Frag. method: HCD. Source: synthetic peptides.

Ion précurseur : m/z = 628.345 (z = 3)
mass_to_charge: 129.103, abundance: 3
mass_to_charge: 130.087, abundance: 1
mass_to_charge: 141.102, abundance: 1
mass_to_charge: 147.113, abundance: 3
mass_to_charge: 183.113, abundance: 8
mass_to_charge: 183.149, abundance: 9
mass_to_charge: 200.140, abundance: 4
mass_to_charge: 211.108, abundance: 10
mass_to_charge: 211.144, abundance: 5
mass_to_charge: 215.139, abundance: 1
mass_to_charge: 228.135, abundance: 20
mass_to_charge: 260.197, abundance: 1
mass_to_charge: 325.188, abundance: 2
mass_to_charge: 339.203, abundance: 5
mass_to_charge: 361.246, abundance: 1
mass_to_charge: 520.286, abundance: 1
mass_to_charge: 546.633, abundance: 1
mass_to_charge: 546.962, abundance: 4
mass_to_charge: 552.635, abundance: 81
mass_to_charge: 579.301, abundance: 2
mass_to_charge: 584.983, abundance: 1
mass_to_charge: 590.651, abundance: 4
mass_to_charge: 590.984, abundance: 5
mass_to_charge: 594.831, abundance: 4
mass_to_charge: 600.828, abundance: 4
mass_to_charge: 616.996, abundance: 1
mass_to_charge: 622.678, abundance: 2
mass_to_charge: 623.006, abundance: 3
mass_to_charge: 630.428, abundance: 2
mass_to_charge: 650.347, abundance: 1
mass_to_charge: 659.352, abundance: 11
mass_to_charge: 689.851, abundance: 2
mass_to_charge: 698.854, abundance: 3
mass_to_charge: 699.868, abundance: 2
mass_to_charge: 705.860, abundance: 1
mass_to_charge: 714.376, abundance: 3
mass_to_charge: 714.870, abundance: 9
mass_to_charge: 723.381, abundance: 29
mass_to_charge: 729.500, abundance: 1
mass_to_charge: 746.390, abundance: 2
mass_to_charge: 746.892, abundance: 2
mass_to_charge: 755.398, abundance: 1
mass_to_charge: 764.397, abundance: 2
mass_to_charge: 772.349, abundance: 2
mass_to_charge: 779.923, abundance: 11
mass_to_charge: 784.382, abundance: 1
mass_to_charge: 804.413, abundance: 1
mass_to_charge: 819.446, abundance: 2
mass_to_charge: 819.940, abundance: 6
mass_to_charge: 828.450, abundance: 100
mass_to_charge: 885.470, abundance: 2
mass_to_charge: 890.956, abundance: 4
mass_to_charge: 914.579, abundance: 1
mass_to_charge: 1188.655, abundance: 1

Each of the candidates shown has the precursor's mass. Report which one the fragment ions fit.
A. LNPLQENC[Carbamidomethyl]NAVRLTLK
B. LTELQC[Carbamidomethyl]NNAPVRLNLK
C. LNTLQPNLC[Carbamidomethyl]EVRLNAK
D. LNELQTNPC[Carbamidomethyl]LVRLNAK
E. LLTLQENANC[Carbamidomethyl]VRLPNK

A, LNPLQENC[Carbamidomethyl]NAVRLTLK.

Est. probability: 0.99
Assigned peaks: 129.103 (y1-H2O+), 130.087 (y1-NH3+), 147.113 (y1+), 183.149 (internal-PL-CO), 200.140 (a2+), 211.108 (b2-NH3+), 211.144 (internal-PL), 215.139 (internal-LT), 228.135 (b2+), 260.197 (y2+), 325.188 (b3+), 339.203 (internal-PLQ), 361.246 (y3+), 520.286 (y13+++), 552.635 (y14+++), 590.651 (y15+++), 590.984 (y15+++ M+1), 594.831 (y10++), 630.428 (y5+), 650.347 (y11-H2O++), 659.352 (y11++), 714.376 (y12-H2O++), 714.870 (y12-NH3++), 723.381 (y12++), 729.500 (y6+), 779.923 (y13++), 819.446 (y14-H2O++), 819.940 (y14-NH3++), 828.450 (y14++), 885.470 (y15++), 914.579 (y8+), 1188.655 (y10+)